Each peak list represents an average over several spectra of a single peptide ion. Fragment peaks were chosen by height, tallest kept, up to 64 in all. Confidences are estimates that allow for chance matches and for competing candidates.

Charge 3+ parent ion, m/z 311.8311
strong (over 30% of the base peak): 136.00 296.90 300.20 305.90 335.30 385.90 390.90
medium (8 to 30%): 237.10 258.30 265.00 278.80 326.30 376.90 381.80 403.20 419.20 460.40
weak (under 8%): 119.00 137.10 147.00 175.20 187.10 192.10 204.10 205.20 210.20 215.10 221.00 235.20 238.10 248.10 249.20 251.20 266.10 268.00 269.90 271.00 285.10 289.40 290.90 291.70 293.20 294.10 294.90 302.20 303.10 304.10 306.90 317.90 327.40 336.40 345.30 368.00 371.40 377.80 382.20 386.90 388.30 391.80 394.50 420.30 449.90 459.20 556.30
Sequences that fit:
- YTLHSQGK (near certain, 98%)
Intensity explained: 56%; Order not shown by the fragments: S5-Q6, G7-K8
Peak annotations: 136.00 is imm Y | 204.10 is y(2) | 237.10 is a(2) | 258.30 is b(4)²⁺ | 265.00 is b(2) | 278.80 is y(5)²⁺ | 305.90 is prec-H2O³⁺ | 326.30 is y(6)-H2O²⁺ | 335.30 is y(6)²⁺ | 376.90 is y(7)-H2O²⁺ | 385.90 is y(7)²⁺ | 419.20 is y(4) | 420.30 is y(4) isotope | 556.30 is y(5)

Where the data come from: Derived from Escherichia coli. MS2 fragmentation method: CID. MS2 resolution: low (0.5 m/z tolerance).